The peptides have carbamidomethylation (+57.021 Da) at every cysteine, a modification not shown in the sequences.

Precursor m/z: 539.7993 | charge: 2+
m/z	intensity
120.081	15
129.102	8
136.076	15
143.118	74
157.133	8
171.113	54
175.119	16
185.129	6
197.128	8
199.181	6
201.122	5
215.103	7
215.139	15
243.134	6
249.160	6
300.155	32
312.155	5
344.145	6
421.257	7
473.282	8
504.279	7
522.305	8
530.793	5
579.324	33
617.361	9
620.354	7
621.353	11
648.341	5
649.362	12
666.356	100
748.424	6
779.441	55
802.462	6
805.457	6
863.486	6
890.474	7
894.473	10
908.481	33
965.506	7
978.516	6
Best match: GLEISGTFVR, probability 0.99
Modified residues: none
Elemental formula: C48H79N13O15
Calculated monoisotopic mass: 1077.5819 Da
Intensity explained: 73%
Bonds covered: 7 of 9
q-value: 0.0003
Precursor neutral mass: 1077.584 Da
Order not shown by the fragments: G1-L2, F8-V9
Peak assignments:
mz,ion
120.081,F immonium
143.118,a(2)
171.113,b(2)
175.119,y(1)
201.122,internal-IS
215.139,internal-LE-CO
243.134,internal-LE
300.155,b(3)
421.257,y(3)
522.305,y(4)
530.793,p-H2O++
579.324,y(5)
648.341,y(6)-H2O
666.356,y(6)
779.441,y(7)
890.474,y(8)-H2O
908.481,y(8)
Likely also present: LANYLETVR, charge 2, m/z 539.80; its peaks: b(2) 185.129, y(4) 504.279, y(5) 617.361, y(7) 894.473, y(8) 965.506

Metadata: The origin of the sample is Scophthalmus maximus. Experimental condition: material: liver lipid droplets; time: 48 hours post-injection; treatment: PBS injection (control). Digestion enzyme: trypsin. Fragmentation by HCD; spectra measured on Q Exactive HF.